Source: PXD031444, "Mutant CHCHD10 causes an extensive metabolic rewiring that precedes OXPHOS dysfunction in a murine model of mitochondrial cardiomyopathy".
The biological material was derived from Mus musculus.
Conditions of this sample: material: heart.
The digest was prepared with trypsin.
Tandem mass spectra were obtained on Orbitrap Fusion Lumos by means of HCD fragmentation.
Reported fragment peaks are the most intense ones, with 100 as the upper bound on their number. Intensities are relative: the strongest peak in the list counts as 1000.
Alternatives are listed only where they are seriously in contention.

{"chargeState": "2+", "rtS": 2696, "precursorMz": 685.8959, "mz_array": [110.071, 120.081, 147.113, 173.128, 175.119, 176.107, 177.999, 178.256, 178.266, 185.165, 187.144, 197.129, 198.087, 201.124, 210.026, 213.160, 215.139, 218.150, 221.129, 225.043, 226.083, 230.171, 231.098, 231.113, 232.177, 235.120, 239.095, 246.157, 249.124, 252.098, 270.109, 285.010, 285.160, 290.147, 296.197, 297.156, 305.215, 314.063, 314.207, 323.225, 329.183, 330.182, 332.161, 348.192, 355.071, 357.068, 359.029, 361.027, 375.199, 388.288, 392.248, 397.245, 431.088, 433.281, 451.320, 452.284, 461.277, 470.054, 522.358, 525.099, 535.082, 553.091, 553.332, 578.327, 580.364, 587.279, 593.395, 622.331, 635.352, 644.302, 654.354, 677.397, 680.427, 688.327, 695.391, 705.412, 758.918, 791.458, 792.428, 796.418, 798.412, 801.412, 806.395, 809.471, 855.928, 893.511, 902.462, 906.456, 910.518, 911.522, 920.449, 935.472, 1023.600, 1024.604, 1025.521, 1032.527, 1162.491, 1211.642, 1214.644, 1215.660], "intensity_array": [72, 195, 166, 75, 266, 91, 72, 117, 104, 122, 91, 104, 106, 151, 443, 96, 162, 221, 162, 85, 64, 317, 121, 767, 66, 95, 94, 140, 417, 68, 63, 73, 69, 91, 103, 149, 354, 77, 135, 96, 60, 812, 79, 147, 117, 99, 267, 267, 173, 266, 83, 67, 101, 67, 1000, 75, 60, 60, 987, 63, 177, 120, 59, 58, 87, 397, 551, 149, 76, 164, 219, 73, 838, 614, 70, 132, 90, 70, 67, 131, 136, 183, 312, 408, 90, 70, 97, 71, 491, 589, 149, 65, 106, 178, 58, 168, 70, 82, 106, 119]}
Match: FTVLTESAAK[+304.2071]
Confidence: confident, 99%
Mods: a TMTpro tag on K10
Calculated monoisotopic mass: 1369.7778 Da
Error: -0.4 ppm
Bonds covered: 8 of 9
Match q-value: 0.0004
Species: Mus musculus
Stretches of unproven order: F1-T2
Peak annotations: 451.32 is y1 +K[+304.2071], 522.36 is y2 +A, 593.40 is y3 +A, 680.43 is y4 +S, 809.47 is y5 +E, 910.52 is y6 +T, 1023.60 is y7 +L, 249.12 is b2 +FT, 348.19 is b3 +V, 461.28 is b4 +L, 791.46 is y5-H2O, 553.33 is y8-NH3++, 231.11 is b2-H2O, 330.18 is b3-H2O, 902.46 is b9-H2O, 221.13 is a2, 433.28 is a4, 296.20 is internal TVL-H2O, 314.21 is internal TVL, 120.08 is imm F, 305.22 is whole tag